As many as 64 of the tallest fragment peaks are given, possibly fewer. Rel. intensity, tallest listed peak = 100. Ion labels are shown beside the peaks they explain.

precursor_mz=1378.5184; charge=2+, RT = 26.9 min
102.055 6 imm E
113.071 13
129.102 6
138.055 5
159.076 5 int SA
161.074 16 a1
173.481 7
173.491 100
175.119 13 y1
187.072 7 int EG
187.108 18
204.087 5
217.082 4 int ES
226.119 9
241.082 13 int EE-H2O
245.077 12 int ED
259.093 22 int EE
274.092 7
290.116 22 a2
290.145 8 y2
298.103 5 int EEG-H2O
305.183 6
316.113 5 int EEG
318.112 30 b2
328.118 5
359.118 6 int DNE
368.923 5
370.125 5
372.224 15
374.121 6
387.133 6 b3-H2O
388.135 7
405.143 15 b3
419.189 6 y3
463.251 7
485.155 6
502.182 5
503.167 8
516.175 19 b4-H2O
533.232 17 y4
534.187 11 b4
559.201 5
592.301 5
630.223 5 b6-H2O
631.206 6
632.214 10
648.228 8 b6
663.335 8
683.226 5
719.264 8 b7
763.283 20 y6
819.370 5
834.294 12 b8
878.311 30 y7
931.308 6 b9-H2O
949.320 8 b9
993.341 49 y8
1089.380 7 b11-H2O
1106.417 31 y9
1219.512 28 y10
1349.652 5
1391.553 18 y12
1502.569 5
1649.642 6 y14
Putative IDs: {"[Carbamidomethyl]-MESEGGADDSAEEGDLLDDDDNEDR": "likely"}
Neutral mass: 2755.022 Da

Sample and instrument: Species: Homo sapiens. Sample details: strain: SH-SY5Y; material: conditioned culture medium (secretome); genotype: wild type; medium: serum-free RPMI. The digest was prepared with trypsin. Spectra from Orbitrap Fusion, fragmentation method HCD.